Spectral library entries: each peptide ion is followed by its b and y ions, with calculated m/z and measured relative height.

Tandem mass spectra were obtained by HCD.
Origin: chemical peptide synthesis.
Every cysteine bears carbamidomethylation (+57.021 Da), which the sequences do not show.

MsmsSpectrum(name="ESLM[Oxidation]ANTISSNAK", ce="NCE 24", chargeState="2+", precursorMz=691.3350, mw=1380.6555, mass=np.array([147.113, 217.082, 218.150, 330.166, 419.225, 477.201, 506.257, 526.756, 583.298, 619.341, 626.814, 720.389, 834.432, 905.469, 1052.504]), RelativeIntensity=np.array([26, 16, 10, 13, 19, 20, 90, 37, 59, 37, 12, 43, 60, 100, 37]), label=["y1", "b2", "y2", "b3", "y4", "b4", "y5", "y10^2", "y11^2", "y6", "y12^2", "y7", "y8", "y9", "y10"])

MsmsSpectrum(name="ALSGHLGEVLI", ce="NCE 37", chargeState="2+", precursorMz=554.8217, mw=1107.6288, mass=np.array([132.102, 185.128, 245.186, 272.160, 290.166, 329.182, 419.245, 466.241, 579.325, 636.346, 765.389, 780.461, 837.483, 864.457, 924.515, 977.541]), RelativeIntensity=np.array([48, 8, 29, 1, 1, 1, 2, 48, 41, 21, 100, 1, 6, 45, 1, 3]), label=["y1", "b2", "y2", "b3", "b6^2", "b4", "y8^2", "b5", "b6", "b7", "b8", "y7", "y8", "b9", "y9", "b10"])

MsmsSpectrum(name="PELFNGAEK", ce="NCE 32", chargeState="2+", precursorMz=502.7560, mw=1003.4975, mass=np.array([147.113, 227.103, 276.155, 340.187, 347.193, 404.214, 487.255, 518.257, 601.298, 658.320, 665.325, 729.357, 778.409, 858.399, 907.452]), RelativeIntensity=np.array([15, 83, 10, 20, 6, 17, 3, 26, 2, 2, 52, 2, 100, 2, 69]), label=["y1", "b2", "y2", "b3", "y3", "y4", "b4", "y5", "b5", "b6", "y6", "b7", "y7", "b8", "y8"])